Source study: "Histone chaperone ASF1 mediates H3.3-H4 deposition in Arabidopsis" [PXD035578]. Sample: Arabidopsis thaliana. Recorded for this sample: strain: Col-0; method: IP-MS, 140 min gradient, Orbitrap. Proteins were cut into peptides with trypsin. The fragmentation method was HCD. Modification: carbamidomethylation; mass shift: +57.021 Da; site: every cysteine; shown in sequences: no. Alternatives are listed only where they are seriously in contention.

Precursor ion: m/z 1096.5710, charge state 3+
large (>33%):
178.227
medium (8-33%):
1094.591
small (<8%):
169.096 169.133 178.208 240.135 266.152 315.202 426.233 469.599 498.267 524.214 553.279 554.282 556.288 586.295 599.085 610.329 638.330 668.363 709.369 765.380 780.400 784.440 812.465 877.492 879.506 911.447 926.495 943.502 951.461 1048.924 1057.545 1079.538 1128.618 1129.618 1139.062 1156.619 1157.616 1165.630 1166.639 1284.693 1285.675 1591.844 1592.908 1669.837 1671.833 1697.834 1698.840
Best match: RNVTDLIMNVGAGGGGGGAPVSAAAPAAAGGAAAAAPAK [0.90]
Intensity explained: 30%
Neutral mass: 3286.691 Da
Labelled peaks: 315.202: y_3; 784.440: y_10; 926.495: y_12; 1094.591: y_14; 1165.630: y_15; 586.295: b_5; 812.465: b_7; 943.502: b_8; 1057.545: b_9; 1156.619: b_10; 1284.693: b_12; 1697.834: b_19; 610.329: y_16-NH3^2+; 1128.618: a_10; 1669.837: a_19; 240.135: int(AAP); 426.233: int(PVSAA); 1157.616: b_10 isotope; 1166.639: y_15 isotope; 1698.840: b_19 isotope